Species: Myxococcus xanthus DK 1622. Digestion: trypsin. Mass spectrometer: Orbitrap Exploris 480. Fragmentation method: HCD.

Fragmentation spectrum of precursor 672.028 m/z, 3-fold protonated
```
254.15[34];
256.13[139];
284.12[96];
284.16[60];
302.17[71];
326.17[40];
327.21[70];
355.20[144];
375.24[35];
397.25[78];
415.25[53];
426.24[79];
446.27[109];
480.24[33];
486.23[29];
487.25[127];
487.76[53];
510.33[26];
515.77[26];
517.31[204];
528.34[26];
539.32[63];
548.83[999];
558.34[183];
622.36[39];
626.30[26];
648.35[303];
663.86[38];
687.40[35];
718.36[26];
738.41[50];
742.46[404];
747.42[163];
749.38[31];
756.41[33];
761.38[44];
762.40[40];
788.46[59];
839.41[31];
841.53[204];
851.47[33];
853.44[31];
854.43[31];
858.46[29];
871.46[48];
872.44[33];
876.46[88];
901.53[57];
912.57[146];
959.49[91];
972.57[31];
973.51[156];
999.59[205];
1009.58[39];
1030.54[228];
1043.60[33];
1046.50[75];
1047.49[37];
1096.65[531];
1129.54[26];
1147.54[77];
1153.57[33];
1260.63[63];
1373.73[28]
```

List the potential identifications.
{"TVTIINGDGIGPEVMAATVR": 0.99}

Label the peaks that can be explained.
- 284.12: internal-GPE
- 284.16: b3-H2O+
- 302.17: b3+
- 326.17: internal-PEV
- 375.24: y3+
- 397.25: b4-H2O+
- 415.25: b4+
- 446.27: y4+
- 487.25: y9++
- 510.33: b5-H2O+
- 515.77: y10++
- 517.31: y5+
- 528.34: b5+
- 648.35: y6+
- 747.42: y7+
- 853.44: b9-H2O+
- 854.43: b9-NH3+
- 858.46: y8-H2O+
- 871.46: b9+
- 876.46: y8+
- 973.51: y9+
- 1030.54: y10+